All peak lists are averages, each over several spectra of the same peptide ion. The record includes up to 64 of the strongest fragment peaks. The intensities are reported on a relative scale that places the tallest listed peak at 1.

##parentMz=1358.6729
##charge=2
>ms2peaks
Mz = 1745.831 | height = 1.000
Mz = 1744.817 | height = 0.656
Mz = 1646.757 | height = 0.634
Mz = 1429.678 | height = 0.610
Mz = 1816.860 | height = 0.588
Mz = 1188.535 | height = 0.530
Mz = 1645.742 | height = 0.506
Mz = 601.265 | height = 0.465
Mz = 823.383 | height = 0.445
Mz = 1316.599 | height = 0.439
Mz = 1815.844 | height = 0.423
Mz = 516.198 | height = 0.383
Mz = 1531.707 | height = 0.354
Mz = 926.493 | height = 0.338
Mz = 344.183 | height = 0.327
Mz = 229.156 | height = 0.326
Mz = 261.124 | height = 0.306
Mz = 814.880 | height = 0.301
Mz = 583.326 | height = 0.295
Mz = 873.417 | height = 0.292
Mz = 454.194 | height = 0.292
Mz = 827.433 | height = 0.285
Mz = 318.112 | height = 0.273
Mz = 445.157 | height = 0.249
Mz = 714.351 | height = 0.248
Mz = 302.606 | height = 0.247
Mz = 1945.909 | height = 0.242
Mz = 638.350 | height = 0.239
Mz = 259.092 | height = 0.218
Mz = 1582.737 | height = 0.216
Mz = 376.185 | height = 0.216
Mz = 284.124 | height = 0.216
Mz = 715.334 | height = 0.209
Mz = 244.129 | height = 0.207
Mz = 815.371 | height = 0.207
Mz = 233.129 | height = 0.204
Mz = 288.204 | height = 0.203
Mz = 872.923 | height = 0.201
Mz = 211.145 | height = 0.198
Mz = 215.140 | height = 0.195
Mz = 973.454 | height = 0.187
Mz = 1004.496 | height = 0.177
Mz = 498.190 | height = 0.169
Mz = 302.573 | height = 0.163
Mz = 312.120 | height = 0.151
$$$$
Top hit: MADLLDATHGYQLTDVAEEADVLLL (prob. 0.90)
Molecular formula: C119H190N28O42S
Theoretical neutral mass: 2715.3313 Da
Explained intensity: 52%
Organism: Escherichia coli
Residues whose order the peaks leave open: M1-D3, L4-Y11, T14-D15, E18-L25
Fragment assignments: 318.112 = b3 | 445.157 = int. EEAD | 715.334 = b13++ | 814.880 = b15-NH3++ | 815.371 = b15-NH3++ M+1 | 823.383 = b15++ | 872.923 = b16++ | 873.417 = b16++ M+1 | 1188.535 = b11 | 1316.599 = b12 | 1429.678 = b13 | 1645.742 = b15 | 1646.757 = b15 M+1 | 1744.817 = b16 | 1745.831 = b16 M+1 | 1815.844 = b17 | 1816.860 = b17 M+1

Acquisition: The sample was taken from Escherichia coli. Tandem mass spectra were obtained by HCD.